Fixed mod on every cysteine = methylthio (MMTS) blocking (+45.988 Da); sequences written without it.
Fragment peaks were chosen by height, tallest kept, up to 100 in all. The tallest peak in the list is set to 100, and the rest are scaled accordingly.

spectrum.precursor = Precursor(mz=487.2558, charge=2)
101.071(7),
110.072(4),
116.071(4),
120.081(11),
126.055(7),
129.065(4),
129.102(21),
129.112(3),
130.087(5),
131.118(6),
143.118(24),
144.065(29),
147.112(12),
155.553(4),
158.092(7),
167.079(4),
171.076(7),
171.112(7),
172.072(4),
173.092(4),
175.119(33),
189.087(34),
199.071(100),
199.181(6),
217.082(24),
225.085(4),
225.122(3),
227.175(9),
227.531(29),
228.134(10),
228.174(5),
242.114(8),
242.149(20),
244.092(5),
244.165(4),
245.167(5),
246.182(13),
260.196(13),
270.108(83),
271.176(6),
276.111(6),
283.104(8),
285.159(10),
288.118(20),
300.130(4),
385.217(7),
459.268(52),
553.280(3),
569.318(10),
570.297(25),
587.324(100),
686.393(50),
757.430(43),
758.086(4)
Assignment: DTAVQGNIR
Reliability: 99%
Next best: none in contention
PTMs: none | Calculated mass: 972.4989 Da | Mass error: -1.9 ppm | Matched intensity: 70% | Bond coverage: 5 of 8 | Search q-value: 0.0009 | Source protein: Peflin (PEF1, Q9UBV8) | Taxon: Homo sapiens | Measured neutral mass: 972.497 Da | Stretches of unproven order: D1-T2, G6-I8
Peak labels:
y_1: 175.12
y_4: 459.27
y_5: 587.32
y_6: 686.39
y_7: 757.43
b_2: 217.08
b_3: 288.12
y_1-NH3: 158.09
y_2-NH3: 271.18
y_3-NH3: 385.22
y_5-NH3: 570.30
b_2-H2O: 199.07
b_3-H2O: 270.11
a_2: 189.09
AV-CO internal: 143.12
AV internal: 171.11
GN internal: 172.07
TA internal: 173.09
VQ internal: 228.13
QGN internal: 300.13
imm Q: 101.07
imm R: 129.11

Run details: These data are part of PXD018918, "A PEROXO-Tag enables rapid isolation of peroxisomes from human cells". The biological source of the sample is Homo sapiens. Sample details: strain: HEK293T; material: whole-cell lysate; extract: none (whole-cell digest); pool: Control-PEROXO and HA-PEROXO cells combined, high pH fractionated. The enzyme used for digestion was trypsin. Which instrument? Q Exactive HF-X.